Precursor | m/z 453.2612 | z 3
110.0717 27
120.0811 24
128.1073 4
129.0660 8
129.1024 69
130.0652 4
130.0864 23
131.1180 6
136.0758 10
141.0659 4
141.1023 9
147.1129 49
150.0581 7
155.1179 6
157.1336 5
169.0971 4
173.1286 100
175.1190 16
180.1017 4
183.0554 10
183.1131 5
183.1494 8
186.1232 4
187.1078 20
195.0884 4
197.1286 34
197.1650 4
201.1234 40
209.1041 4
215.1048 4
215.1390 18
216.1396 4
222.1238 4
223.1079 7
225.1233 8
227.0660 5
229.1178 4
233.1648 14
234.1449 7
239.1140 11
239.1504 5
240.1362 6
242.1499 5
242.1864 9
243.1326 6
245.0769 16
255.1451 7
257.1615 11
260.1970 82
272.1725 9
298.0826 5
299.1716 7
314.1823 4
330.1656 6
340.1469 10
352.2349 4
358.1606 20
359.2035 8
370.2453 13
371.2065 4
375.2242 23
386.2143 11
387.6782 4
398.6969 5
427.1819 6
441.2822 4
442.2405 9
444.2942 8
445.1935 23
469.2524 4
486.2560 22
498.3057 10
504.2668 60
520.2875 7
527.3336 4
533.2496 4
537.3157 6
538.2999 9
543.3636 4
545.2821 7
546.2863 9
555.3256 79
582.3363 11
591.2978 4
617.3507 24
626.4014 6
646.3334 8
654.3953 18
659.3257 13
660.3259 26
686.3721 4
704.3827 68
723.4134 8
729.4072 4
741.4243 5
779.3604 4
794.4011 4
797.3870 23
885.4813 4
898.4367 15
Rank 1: KQIAGGVSIEDLK
Confidence: 99%
Other possibilities: none close
PTMs: none | Elemental formula: C59H104N16O20 | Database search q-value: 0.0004
Peak assignments: y1 +K (147.1129), y2 +L (260.1970), y3 +D (375.2242), y4 +E (504.2668), y5 +I (617.3507), y6 +S (704.3827), b2 +KQ (257.1615), b3 +I (370.2453), b4 +A (441.2822), b5 +G (498.3057), b6 +G (555.3256), b7 +V (654.3953), b8 +S (741.4243), y1-18 (129.1024), y1-17 (130.0864), y2-18 (242.1864), y4-18 (486.2560), y6-18 (686.3721), b2-18 (239.1504), b2-17 (240.1362), b2-18(2+) (120.0811), b3-18 (352.2349), b6-18 (537.3157), b6-17 (538.2999), b8-18 (723.4134), a6 (527.3336), a7 (626.4014), int AG (129.0660), int VS-18 (169.0971), int SI-28 (173.1286), int SI-18 (183.1131), int VS (187.1078), int SI (201.1234), int IE-28 (215.1390), int IE-18 (225.1233), int ED-18 (227.0660), int DL (229.1178), int QI (242.1499), int IE (243.1326), int ED (245.0769), int IAGG (299.1716), int SIE (330.1656), int IED (358.1606), int SIED (445.1935), int IE-28 isotope (216.1396)

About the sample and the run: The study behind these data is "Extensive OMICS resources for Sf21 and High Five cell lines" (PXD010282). The study's record names Spodoptera frugiperda and Trichoplusia ni. The sample: strain: Sf21; material: cells; extract: tryptic peptides, high pH reversed-phase prefractionated; method: MaxQuant Andromeda peak list, HCD FTMS. The sample was digested using trypsin. Processing: isotope clusters collapsed and converted to charge 1; other peaks left as measured.